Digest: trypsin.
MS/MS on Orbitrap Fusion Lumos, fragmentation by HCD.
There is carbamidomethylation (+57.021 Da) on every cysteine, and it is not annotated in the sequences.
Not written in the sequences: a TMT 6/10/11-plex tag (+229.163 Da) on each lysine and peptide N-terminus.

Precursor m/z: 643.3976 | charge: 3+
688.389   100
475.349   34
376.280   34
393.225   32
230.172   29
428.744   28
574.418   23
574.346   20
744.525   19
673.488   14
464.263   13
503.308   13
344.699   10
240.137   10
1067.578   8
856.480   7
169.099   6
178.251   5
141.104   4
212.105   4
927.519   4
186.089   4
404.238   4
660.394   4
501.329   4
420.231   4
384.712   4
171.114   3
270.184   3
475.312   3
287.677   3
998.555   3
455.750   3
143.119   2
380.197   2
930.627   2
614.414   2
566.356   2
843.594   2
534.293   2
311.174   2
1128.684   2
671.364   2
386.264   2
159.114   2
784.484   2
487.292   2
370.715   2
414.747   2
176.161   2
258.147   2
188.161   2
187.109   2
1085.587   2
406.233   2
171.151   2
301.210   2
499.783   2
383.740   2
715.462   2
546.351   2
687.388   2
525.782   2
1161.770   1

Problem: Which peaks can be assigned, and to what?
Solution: 376.280 -> y1+ +K, 475.349 -> y2+ +V, 574.418 -> y3+ +V, 673.488 -> y4+ +V, 744.525 -> y5+ +A, 843.594 -> y6+ +V, 930.627 -> y7+ +S, 404.238 -> b2+ +SS, 503.308 -> b3+ +V, 574.346 -> b4+ +A, 688.389 -> b5+ +N, 856.480 -> b7+ +PA, 927.519 -> b8+ +A, 998.555 -> b9+ +A, 1085.587 -> b10+ +S, 671.364 -> b5-NH3+, 1067.578 -> b10-H2O+, 475.312 -> a3+, 546.351 -> a4+, 660.394 -> a5+, 141.104 -> internal PA-CO, 143.119 -> internal VA-CO, 159.114 -> internal SV-CO, 169.099 -> internal PA, 171.114 -> internal VA, 186.089 -> internal AN, 187.109 -> internal SV, 212.105 -> internal NP, 240.137 -> internal PAA, 258.147 -> internal SVA, 270.184 -> internal VAV, 311.174 -> internal PAAA, 230.172 -> cleaved tag

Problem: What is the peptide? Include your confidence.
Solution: SSVANPAAASVAVVVK [firm]

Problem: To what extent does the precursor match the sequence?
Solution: With a calculated m/z of 643.3909, the error comes to +10.4 ppm.

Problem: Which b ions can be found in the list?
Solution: b2, b3, b4, b5, b7, b8, b9 and b10.

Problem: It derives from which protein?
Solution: Putative cell wall binding repeat 2-containing protein (Dhaf_4483, B8FWI6), residues 1004 to 1019.

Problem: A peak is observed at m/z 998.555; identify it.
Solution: Ion: b9+. m/z: 998.555. Corresponds to the first 9 residues (SSVANPAAA), charge 1+.